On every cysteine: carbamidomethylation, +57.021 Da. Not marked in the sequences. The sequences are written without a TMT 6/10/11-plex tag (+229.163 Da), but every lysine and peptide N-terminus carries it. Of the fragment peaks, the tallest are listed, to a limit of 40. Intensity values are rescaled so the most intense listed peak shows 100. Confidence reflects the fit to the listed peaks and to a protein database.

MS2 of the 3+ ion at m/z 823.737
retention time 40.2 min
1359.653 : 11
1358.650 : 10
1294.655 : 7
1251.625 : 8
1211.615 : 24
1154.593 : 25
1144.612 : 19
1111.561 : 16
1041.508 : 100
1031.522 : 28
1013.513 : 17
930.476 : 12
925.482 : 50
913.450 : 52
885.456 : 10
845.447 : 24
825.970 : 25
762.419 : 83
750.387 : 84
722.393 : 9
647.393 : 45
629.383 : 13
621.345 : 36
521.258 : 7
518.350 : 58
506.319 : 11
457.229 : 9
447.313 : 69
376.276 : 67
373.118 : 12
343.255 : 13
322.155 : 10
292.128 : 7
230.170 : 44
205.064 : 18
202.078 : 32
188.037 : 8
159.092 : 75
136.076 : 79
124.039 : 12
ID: LYDEYQIGM(ox)WYDEAAK (almost certain)
Modifications: oxidation on M9
Chemical formula: C108[13C]8H167N21[15N]2O34S
Monoisotopic mass: 2468.1976 Da
Observed mass: 2468.189 Da
Residues the ladder does not order: none
Peak assignments:
mz,ion
1041.508,b6
750.387,b4
762.419,y5
136.076,Y immonium
159.092,W immonium
447.313,y2
376.276,y1
518.350,y3
913.450,b5
925.482,y6
647.393,y4
230.170,cleaved tag
621.345,b3
1154.593,b7
1211.615,b8
205.064,internal GM(ox)
1013.513,a6
1111.561,y7
629.383,y4-18
343.255,b1
506.319,b2
1359.653,b9 13C
1358.650,b9
885.456,a5
722.393,a4
1251.625,y9-64
1294.655,b9-64
292.128,internal YQ

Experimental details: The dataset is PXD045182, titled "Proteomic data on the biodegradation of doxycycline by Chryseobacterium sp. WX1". Organism: Chryseobacterium sp. P567. Sample details: strain: WX1; material: cells; time: 24 h; medium: doxycycline degradation medium. Proteolysis was carried out with trypsin. The peptide ions were fragmented by HCD; the mass spectrometer was Orbitrap Exploris 480.